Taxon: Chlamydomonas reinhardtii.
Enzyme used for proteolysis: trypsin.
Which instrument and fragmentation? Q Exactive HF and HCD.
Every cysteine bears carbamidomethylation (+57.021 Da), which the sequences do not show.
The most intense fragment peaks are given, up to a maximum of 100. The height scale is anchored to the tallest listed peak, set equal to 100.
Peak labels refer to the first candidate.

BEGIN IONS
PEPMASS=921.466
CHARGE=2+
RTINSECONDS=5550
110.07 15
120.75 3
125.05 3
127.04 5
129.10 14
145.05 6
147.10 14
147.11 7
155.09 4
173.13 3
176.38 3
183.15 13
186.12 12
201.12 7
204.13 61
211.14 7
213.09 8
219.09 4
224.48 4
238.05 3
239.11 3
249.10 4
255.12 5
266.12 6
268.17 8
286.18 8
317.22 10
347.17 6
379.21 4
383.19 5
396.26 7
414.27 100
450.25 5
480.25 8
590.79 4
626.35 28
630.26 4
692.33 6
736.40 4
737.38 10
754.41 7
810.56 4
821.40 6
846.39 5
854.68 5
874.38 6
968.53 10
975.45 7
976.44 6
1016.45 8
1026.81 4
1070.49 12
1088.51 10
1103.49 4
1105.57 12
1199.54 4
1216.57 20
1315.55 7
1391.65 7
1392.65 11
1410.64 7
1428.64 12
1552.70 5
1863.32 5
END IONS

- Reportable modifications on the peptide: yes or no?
  No.

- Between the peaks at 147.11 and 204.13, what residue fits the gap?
  That is a gap of 57.02, so it matches glycine (G) (residue mass 57.02).

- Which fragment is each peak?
  - y1, 147.11
- y2, 204.13
- y3, 317.22
- y4, 414.27
- y6, 626.35
- y7, 754.41
- y9, 968.53
- y15(2+), 821.40
- b2, 201.12
- b8, 874.38
- b9, 975.45
- b10, 1088.51
- b11, 1216.57
- b13, 1428.64
- y1-H2O, 129.10
- y2-H2O, 186.12
- y4-H2O, 396.26
- y7-H2O, 736.40
- y7-NH3, 737.38
- b10-H2O, 1070.49
- b11-NH3, 1199.54
- b13-H2O, 1410.64
- a2, 173.13
- a8, 846.39
- internal PL-CO, 183.15
- internal PL, 211.14
- internal PD, 213.09
- internal HT, 239.11
- internal PLG, 268.17
- internal DPLG, 383.19
- internal HTIQ, 480.25
- imm(H), 110.07

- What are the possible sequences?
  1. ISTGACFHTIQPDPLGK | 99%

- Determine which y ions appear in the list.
  y1, y2, y3, y4, y6, y7, y9 and y15.

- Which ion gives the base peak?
  Ion: y4. m/z: 414.27. Corresponds to the last 4 residues (PLGK), charge 1+.

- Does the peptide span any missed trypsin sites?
  It has none.

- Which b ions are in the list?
  b2, b8, b9, b10, b11 and b13.